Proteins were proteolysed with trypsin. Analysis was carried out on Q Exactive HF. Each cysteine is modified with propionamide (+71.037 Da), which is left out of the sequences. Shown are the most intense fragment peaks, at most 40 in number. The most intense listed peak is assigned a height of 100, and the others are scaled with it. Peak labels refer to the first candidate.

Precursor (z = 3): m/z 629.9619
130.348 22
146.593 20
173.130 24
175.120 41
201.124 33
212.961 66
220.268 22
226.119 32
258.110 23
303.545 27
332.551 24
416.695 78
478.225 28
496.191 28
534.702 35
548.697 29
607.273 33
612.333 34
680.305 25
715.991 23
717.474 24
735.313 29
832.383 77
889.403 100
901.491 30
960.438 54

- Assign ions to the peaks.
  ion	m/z
a2	173.130
y1	175.120
b2	201.124
int PQ	226.119
int QE	258.110
y7(2+)	416.695
y4	478.225
y5	607.273
y13(2+)	680.305
y7	832.383
y8	889.403
y9	960.438

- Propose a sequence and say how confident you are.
  VTAQEPSSQAGPQEESSR (confident, 99%)

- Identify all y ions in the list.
  y1, y4, y5, y7, y8, y9 and y13.

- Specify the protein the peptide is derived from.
  Ras association domain family member 4 (RASSF4, A0A3Q1LR92), residues 101 to 118.

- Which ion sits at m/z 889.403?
  Assignment for m/z 889.403: y8, i.e. the last 8 residues (GPQEESSR), charge 1+.

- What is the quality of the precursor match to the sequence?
  The deviation from the calculated m/z of 629.9608 is +1.7 ppm.